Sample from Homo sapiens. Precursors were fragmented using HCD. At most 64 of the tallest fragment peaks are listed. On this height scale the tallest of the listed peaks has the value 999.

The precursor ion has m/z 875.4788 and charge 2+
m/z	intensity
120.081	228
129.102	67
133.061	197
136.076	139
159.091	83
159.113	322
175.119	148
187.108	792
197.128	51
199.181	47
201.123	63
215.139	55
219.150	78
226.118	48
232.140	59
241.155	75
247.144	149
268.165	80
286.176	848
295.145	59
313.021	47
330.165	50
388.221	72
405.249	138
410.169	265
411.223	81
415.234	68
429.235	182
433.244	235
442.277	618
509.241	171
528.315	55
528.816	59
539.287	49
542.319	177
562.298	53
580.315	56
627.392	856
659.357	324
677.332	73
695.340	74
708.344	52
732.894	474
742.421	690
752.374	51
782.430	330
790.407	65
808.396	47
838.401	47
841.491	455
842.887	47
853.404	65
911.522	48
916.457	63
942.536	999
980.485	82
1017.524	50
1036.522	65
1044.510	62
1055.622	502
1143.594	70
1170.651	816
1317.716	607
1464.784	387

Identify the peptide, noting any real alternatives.
SVVFFDITVDGKPLGR [high, 99%]

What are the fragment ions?
mz,ion
942.536,y9
627.392,y6
286.176,b3
1170.651,y11
187.108,b2
742.421,y7
442.277,y4
1317.716,y12
1055.622,y10
732.894,y13++
841.491,y8
1464.784,y13
782.430,y14++
659.357,y12++
159.113,a2
410.169,int. FFD
433.244,b4
120.081,Imm-F
429.235,int. DITV
509.241,int. VFFD
247.144,int. VF
175.119,y1
405.249,a4
268.165,b3-H2O
219.150,int. VF-CO
695.340,b6
677.332,b6-H2O
415.234,b4-H2O
790.407,b7-H2O
201.123,int. TV
232.140,y2
295.145,int. FF
528.816,y10++ M+1
580.315,b5
528.315,y10++
215.139,int. IT
562.298,b5-H2O
197.128,int. IT-H2O
330.165,int. DIT